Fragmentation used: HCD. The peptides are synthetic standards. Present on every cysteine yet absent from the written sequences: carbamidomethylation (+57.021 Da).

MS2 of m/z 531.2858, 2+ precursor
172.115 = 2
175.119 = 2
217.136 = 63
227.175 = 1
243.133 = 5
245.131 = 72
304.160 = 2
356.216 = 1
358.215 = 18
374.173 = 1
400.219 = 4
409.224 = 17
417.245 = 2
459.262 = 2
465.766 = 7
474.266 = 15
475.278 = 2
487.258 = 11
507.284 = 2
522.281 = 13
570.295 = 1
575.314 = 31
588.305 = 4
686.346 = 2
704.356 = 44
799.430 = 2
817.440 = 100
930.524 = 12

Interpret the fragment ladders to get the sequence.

At charge 2+, a precursor m/z of 531.2858 gives a neutral mass of 1060.557 Da.

With water plus a proton (19.018) as the starting point, the y ladder from the C-terminus reads:
y1 175.119: +156.101 = R
y2 304.160: +129.041 = E
y3 417.245: +113.085 = L/I
y4 474.266: +57.021 = G
y5 575.314: +101.048 = T
y6 704.356: +129.042 = E
y7 817.440: +113.084 = L/I
y8 930.524: +113.084 = L/I
Last y ion to MH+: 131.04 = M

The b ladder begins at 1.007 (a proton) and is read from the N-terminus:
b2 245.131: +244.124 = possibly F + P, or L/I + M (order not shown)
b3 358.215: +113.084 = L/I
b4 487.258: +129.043 = E
b5 588.305: +101.047 = T

Answer: the peptide is MLLETGLER, with calculated mass 1060.559 Da. Telling L from I takes more than these masses.

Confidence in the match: 99%
Peaks accounted for: y1 at 175.12, y2 at 304.16, y3 at 417.25, y4 at 474.27, y5 at 575.31, y6 at 704.36, y7 at 817.44, y7^2 at 409.22, y8 at 930.52, y8^2 at 465.77, b2 at 245.13, b3 at 358.22, b4 at 487.26, b5 at 588.31, y3-NH3 at 400.22, y6-H2O at 686.35, y7-H2O at 799.43, b5-H2O at 570.30, a2 at 217.14, a4 at 459.26, precursor-H2O^2 at 522.28, int LL at 227.18, int LE at 243.13, int LLE at 356.22